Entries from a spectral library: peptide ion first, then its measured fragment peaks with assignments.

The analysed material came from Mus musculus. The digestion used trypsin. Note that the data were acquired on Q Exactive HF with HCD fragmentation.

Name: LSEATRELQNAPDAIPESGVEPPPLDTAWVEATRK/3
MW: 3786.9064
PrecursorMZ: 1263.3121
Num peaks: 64
140.401 3
204.087 5
215.029 3
227.103 3 internal-PE
284.125 13 internal-APD
314.135 3 internal-PES
442.232 7 b8-NH3++
470.227 10 internal-PESGV
475.299 3 y4
520.283 5
599.268 27 internal-PESGVE
604.342 3 y5
607.312 7 b11++
693.867 3 y12++
696.326 3
703.411 5 y6
713.358 8 b13++
726.868 3
727.376 3
742.403 15 y13++
748.870 13 b14++
790.926 100 y14++
791.092 3
805.418 3 b15++
845.823 2
846.451 6 y15-H2O++
846.942 9 y15-NH3++
851.507 19
852.490 9
855.444 6 y15++
889.485 2 y7
900.485 6 b8
933.484 2 y17++
977.003 3 y18++
977.518 2
995.464 2
1028.531 7 b9
1061.572 11 y9
1090.060 31 y20++
1091.045 14
1105.045 5
1142.580 7 b10
1180.576 2
1213.614 23 b11
1254.160 5
1254.642 6
1255.125 2
1257.290 6 precursor-H2O+++
1257.960 8
1276.751 2
1277.250 7
1288.164 3 y24++
1386.745 6 y12
1387.720 3
1425.687 7 b13
1483.779 14 y13
1496.724 6 b14
1580.844 39 y14
1609.826 52 b15
1709.872 8 y15
1710.854 3
2179.060 7 y20
2181.144 3
2208.055 8 b21
Conf.: 0.99

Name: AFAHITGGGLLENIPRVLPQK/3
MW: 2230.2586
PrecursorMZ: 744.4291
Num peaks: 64
101.071 19 imm Q
102.056 24 imm E
104.053 14
110.072 100 imm H
120.081 53 imm F
129.102 61 y1-H2O
130.087 44 y1-NH3
136.076 54
147.113 72 y1
159.091 19
173.129 22
181.109 18
192.077 17
199.180 16
201.123 17
209.104 64
215.139 12
226.119 19
240.098 15
244.165 13
251.103 78
260.196 22
279.098 68
372.225 45 y3
392.182 36
399.216 22 a4
427.209 60 b4
512.299 21 a5
540.294 34 b5
641.339 16 b6
648.046 17 y18+++
648.383 24 y18+++ isotope
717.365 18
738.740 17 precursor-NH3+++
739.052 49
739.378 42
777.390 14
780.040 17
795.978 18 y15++
796.461 17
799.371 24
812.409 20 b9
832.391 37
837.539 48 y7
846.503 55 y16++
864.392 52
874.462 17
888.934 27
903.035 27 y17++
920.941 33
921.430 30
925.490 39 b10
930.541 23 b18++
931.028 22
931.513 16
945.470 13
977.473 15
978.474 21
989.506 15
1049.528 23
1064.650 15 y9
1065.007 14
1193.685 19 y10
1320.767 19
Conf.: 0.99

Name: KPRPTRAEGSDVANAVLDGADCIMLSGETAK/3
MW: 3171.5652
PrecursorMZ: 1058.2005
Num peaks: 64
104.385 4
104.440 4
117.573 10
117.610 22
117.621 4
117.647 20
117.658 3
117.684 13
117.721 6
129.102 7 y1-H2O
130.086 4 y1-NH3
147.113 11 y1
218.150 8 y2
242.149 4
264.534 3
264.617 7
264.653 3
264.700 6
264.784 4
319.198 9 y3
468.772 7 b8++
505.262 4 y5
592.293 6 y6
598.314 34 b11++
705.376 3 y7
740.391 4 b14++
767.899 3
775.905 6 b15++
811.446 3
816.931 3 b16-NH3++
825.441 14 b16++
881.982 21 b17++
890.966 4
891.486 5
930.986 5 b18-NH3++
939.498 100 b18++
949.482 5
983.490 4
1043.524 4
1052.198 13 precursor-H2O+++
1052.526 42 precursor-H2O+++ isotope
1061.034 10 b21++
1169.086 3 b23++
1169.587 6 b23++ isotope
1192.568 3
1234.620 5 b24++
1291.144 4 b25++
1291.653 7 b25++ isotope
1295.599 40 y13
1298.582 3
1321.606 4
1410.622 10 y14
1427.698 5 b28++
1428.199 11 b28++ isotope
1429.138 5
1469.711 4 b29-NH3++
1478.720 3
1484.680 6
1513.746 4 b30++
1523.720 7 y15
1524.671 4
1613.711 5
1977.995 3
1978.967 4
Conf.: 0.99

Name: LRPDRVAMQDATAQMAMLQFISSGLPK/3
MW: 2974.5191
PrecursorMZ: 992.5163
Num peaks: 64
101.071 3 imm Q
101.108 2 imm K
104.053 5 imm M
110.275 7
110.312 11
110.322 2
110.349 9
110.386 3
120.081 8 imm F
129.102 14 y1-H2O
147.113 12 y1
226.155 19 y2-H2O
242.149 3 y5-H2O++
244.166 100 y2
248.197 3
248.281 3
253.166 10 b2-NH3
270.192 5 b2
357.249 4 y3
414.272 5 y4
482.272 15 b4
501.301 5 y5
585.960 10
588.335 10 y6
591.806 40 b10++
627.326 3 b11++
629.640 4
667.330 5
667.672 4
677.852 4 b12++
701.424 3 y7
713.367 5 b13++
759.045 8
777.397 14 b14++
842.918 9 b15++
848.492 5 y8
878.435 17 b16++
929.948 3
943.957 24 b17++
976.544 6 y9
986.509 7 precursor-H2O+++
1000.499 13 b18++
1064.526 21 b19++
1089.634 5 y10
1124.068 3
1124.556 3
1138.066 11 b20++
1180.609 4
1182.608 5 b10
1194.611 8 b21++
1220.666 4 y11
1238.115 3 b22++
1247.635 6 y23++
1291.708 5 y12
1296.154 3 y24-H2O++
1301.634 4 b24-NH3++
1310.147 23 b24++
1345.198 3
1352.690 27
1354.651 4
1366.689 40 b25++
1422.748 3 y13
1424.721 3
1793.934 5 y17
Conf.: 0.99